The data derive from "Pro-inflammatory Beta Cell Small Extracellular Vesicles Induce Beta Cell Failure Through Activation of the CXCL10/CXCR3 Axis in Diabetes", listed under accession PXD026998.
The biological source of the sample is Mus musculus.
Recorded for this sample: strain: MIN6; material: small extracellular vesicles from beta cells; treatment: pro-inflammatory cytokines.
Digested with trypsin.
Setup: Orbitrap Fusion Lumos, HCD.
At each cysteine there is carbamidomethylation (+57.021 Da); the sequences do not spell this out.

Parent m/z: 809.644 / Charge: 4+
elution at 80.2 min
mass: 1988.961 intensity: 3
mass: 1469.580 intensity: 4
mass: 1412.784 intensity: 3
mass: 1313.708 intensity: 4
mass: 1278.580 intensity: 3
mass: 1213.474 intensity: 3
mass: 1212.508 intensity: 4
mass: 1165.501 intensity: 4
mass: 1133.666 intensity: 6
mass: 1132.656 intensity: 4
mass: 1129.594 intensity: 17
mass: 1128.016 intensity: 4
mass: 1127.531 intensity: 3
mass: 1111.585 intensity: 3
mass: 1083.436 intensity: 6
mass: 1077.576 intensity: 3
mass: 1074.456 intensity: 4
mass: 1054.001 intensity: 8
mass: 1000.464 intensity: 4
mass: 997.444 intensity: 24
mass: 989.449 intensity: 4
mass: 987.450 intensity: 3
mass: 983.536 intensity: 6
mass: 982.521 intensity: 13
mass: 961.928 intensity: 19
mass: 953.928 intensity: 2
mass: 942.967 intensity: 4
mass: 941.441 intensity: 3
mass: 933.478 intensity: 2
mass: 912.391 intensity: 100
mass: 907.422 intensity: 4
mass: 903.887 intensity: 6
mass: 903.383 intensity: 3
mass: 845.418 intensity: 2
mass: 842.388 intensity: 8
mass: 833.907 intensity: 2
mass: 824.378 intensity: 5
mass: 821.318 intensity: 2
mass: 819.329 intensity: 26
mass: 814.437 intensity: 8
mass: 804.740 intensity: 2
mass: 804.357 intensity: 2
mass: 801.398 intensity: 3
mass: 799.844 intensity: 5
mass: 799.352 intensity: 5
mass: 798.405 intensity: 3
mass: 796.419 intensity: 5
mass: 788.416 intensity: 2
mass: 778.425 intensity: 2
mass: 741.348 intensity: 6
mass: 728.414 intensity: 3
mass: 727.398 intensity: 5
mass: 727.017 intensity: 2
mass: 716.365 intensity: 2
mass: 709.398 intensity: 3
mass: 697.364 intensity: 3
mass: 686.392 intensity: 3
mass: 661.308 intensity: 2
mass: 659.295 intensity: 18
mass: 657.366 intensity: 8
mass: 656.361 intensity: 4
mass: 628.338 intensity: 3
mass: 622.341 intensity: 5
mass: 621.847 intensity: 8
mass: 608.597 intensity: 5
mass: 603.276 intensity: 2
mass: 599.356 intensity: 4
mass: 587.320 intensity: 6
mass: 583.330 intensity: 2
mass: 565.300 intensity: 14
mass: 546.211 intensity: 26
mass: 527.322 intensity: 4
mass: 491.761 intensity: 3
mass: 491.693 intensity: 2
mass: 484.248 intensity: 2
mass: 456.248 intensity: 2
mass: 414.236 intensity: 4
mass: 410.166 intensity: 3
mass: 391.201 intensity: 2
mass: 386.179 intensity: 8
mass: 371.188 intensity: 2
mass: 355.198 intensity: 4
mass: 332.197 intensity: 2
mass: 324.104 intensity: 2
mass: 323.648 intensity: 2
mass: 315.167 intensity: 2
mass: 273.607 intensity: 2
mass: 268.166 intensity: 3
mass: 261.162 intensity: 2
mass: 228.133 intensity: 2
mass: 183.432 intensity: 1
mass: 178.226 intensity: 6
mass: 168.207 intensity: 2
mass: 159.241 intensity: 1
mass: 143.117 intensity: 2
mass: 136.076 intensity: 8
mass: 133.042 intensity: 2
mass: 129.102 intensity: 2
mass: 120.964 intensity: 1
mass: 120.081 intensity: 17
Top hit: VSVQLEASPAFLAVPEKEQETYCICGN[-17.0265]GR - leaning
Precursor neutral mass: 3234.547 Da
Fragment annotation: 386.179 y4 | 546.211 y5 | 273.607 y5²⁺ | 659.295 y6 | 819.329 y7 | 410.166 y7²⁺ | 491.693 y8²⁺ | 1083.436 y9 | 1469.580 y12 | 799.352 y13²⁺ | 912.391 y15²⁺ | 608.597 y15³⁺ | 961.928 y16²⁺ | 997.444 y17²⁺ | 1054.001 y18²⁺ | 1127.531 y19²⁺ | 941.441 y25³⁺ | 414.236 b4 | 527.322 b5 | 656.361 b6 | 727.398 b7 | 814.437 b8 | 982.521 b10 | 1129.594 b11 | 1313.708 b13 | 1412.784 b14 | 903.383 y15-H2O²⁺ | 903.887 y15-NH3²⁺ | 268.166 b3-H2O | 709.398 b7-H2O | 796.419 b8-H2O | 1111.585 b11-H2O | 228.133 internal-VQ | 261.162 internal-FL | 315.167 internal-SVQ | 324.104 internal-YC | 332.197 internal-AFL | 355.198 internal-PEK | 599.356 internal-PAFLAV | 741.348 internal-PEKEQE | 120.081 F immonium | 133.042 C(cam) immonium | 136.076 Y immonium